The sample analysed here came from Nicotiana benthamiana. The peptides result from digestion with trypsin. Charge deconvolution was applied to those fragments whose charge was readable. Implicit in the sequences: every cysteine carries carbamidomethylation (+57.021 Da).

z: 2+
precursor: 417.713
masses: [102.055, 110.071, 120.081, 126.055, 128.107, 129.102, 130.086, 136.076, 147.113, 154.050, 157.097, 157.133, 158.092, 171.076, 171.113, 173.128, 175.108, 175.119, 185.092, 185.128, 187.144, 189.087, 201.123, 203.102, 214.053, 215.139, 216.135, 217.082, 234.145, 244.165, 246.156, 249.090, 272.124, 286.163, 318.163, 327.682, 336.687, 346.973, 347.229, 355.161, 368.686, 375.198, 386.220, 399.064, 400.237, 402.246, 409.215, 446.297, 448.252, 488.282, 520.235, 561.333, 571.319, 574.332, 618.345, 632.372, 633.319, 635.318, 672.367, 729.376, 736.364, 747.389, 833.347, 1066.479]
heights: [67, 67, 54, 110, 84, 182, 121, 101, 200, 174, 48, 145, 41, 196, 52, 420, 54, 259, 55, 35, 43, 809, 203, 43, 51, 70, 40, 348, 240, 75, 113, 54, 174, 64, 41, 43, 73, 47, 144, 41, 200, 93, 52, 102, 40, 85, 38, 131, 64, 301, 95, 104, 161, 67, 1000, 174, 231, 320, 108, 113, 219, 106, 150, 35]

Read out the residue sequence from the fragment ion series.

The precursor has m/z 417.713 and charge 2+, which gives a neutral mass of 833.411 Da.

y series, C-terminal residue first, counted from water plus a proton (19.018):
y1 147.113: +128.095 = K
y2 234.145: +87.032 = S
y3 347.229: +113.084 = L/I
y4 446.297: +99.068 = V
y6 618.345: +172.048 = a gap that fits D + G (order open)
y7 747.389: +129.044 = E
Gap between the last y ion and the whole peptide (MH+): 87.03 = S

Putting the steps together: SE<172.048>VLSK. This is not a full sequence. Mass does not tell L from I, so L stands for either.

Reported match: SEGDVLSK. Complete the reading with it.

172.048 = GD (calculated 172.048)
Whole peptide: calculated 833.413 Da, measured 833.411.

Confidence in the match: 99%
Fragment assignments: 147.113 [y(1)], 234.145 [y(2)], 347.229 [y(3)], 446.297 [y(4)], 618.345 [y(6)], 747.389 [y(7)], 217.082 [b(2)], 129.102 [y(1)-H2O], 130.086 [y(1)-NH3], 216.135 [y(2)-H2O], 215.139 [y(4)-NH3²⁺], 729.376 [y(7)-H2O], 189.087 [a(2)], 272.124 [internal GDV], 102.055 [imm. E]